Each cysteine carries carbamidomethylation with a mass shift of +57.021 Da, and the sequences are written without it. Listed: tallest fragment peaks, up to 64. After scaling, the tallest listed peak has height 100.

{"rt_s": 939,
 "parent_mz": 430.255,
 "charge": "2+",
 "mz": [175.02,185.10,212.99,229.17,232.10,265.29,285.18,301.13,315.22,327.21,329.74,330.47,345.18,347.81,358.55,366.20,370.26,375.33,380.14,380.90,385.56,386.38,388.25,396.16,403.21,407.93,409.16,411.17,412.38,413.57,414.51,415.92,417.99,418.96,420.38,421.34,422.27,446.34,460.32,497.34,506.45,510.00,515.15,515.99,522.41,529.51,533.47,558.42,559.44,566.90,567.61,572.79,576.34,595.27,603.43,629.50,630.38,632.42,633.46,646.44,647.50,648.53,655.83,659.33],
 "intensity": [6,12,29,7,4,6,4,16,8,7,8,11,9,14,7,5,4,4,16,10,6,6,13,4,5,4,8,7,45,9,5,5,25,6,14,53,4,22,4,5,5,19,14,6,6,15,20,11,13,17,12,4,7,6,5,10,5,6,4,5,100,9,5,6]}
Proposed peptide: VLNSTLGR - 0.50; alternatively VLNSTIGR - 0.50
The I/L forms fit the peaks equally well.
Precursor neutral mass: 858.495 Da
Fragment matches under the best match:
175.02: y1
185.10: a2
212.99: b2
232.10: y2
345.18: y3
396.16: b4-H2O
421.34: parent-H2O^2+
446.34: y4
497.34: b5-H2O
515.15: b5
515.99: b5 isotope
533.47: y5
647.50: y6
648.53: y6 isotope

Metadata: Protein digestion was performed with trypsin. Fragment ions were generated by CID. Fragment m/z values are accurate only to about 0.5.